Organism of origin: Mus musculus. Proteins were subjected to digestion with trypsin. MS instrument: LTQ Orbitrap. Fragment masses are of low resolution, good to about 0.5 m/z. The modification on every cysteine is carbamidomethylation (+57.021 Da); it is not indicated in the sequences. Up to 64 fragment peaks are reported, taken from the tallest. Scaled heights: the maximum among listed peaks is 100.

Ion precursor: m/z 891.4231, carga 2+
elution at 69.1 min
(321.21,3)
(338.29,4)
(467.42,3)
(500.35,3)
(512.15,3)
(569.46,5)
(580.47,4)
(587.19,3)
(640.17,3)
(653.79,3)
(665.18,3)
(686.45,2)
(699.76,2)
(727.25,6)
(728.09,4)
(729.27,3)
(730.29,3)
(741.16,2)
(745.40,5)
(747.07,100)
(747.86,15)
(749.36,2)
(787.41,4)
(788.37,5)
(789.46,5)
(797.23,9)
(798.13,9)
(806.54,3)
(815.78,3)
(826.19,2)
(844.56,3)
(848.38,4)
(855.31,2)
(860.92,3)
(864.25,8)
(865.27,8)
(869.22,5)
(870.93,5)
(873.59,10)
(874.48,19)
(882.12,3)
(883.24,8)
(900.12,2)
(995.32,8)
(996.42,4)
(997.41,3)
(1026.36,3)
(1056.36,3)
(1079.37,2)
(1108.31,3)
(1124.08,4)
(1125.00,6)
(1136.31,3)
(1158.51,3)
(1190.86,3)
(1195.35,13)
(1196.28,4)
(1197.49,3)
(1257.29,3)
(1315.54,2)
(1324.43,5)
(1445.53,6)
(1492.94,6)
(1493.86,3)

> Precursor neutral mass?
1780.832 Da = 2 × (m/z − 1.00728).

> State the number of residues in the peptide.
Its length is 16 residues.

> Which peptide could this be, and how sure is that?
  GMTPAEAEMHFLENAK[Label:13C(6)]	99%

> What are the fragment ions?
747.07 = y(13) 2+; 1195.35 = y(10); 797.23 = y(14) 2+; 995.32 = y(8); 864.25 = y(7); 727.25 = y(6); 1324.43 = y(11); 1196.28 = y(10) 13C; 996.42 = y(8) 13C; 587.19 = b(6); 640.17 = b(7)-H2O; 900.12 = b(9)-H2O; 1315.54 = b(12)

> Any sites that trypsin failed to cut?
There are none.